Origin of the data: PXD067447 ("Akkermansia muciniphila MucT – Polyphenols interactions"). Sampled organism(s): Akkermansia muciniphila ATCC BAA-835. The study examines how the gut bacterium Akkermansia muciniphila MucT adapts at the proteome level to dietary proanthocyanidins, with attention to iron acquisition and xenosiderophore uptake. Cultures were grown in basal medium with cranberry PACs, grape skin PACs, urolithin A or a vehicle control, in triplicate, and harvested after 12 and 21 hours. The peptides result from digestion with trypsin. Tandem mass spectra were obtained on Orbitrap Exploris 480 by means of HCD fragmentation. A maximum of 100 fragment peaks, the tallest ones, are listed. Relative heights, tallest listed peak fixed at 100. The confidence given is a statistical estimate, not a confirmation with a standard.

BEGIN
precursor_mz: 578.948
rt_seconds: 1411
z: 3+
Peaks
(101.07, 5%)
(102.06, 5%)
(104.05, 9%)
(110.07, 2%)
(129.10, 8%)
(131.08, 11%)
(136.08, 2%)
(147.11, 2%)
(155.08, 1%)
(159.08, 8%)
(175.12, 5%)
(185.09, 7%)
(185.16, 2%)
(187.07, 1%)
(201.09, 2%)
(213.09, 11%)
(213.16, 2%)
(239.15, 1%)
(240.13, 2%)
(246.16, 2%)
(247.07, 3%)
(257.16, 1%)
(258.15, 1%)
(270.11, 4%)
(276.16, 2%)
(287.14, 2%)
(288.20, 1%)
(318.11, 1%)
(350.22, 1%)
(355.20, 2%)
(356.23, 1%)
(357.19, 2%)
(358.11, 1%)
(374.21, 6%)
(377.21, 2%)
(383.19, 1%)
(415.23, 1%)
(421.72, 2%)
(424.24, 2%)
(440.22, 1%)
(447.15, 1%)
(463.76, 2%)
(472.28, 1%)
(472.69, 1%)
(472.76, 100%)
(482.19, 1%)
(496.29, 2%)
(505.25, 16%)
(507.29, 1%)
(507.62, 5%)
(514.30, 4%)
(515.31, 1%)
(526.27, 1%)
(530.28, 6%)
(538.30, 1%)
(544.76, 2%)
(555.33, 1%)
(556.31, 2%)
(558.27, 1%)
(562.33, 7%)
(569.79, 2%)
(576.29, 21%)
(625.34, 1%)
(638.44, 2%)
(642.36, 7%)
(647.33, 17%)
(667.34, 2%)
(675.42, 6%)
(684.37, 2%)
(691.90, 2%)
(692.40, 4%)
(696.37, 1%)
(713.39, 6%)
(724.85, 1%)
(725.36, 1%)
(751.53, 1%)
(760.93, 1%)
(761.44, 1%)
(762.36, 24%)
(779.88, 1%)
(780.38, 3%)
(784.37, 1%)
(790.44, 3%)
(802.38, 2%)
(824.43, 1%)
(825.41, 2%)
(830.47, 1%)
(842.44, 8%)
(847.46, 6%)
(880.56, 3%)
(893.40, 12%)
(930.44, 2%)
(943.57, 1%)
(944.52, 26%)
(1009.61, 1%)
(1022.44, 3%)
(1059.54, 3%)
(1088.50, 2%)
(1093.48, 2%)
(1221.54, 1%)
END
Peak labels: 175.12 = y1; 246.16 = y2; 374.21 = y3; 505.25 = y4; 576.29 = y5; 647.33 = y6; 762.36 = y7; 893.40 = y8; 1022.44 = y9; 1093.48 = y10; 1221.54 = y11; 159.08 = b2; 287.14 = b3; 415.23 = b4; 514.30 = b5; 642.36 = b6; 713.39 = b7; 842.44 = b8; 421.72 = b8^2+; 1088.50 = b10; 544.76 = b10^2+; 357.19 = y3-17; 779.88 = y14-18^2+; 780.38 = y14-17^2+; 270.11 = b3-17; 496.29 = b5-18; 625.34 = b6-17; 696.37 = b7-17; 824.43 = b8-18; 825.41 = b8-17; 131.08 = a2; 187.07 = int DA; 201.09 = int AE; 247.07 = int MD; 257.16 = int QK; 318.11 = int MDA; 101.07 = imm. Q; 102.06 = imm. E; 104.05 = imm. M
Matches:
  SAQKVQAEMDAAMQAR [0.99]
Mods: none
Molecular formula: C69H119N23O25S2
Calculated monoisotopic mass: 1733.8189 Da
Protein match: Mucin-associated surface protein (MASP) (Amuc_0866, B2UQG4)
Location: 104-119
Taxon: Akkermansia muciniphila
Neutral mass: 1733.822 Da
Order not fixed by the main ion series: S1-A2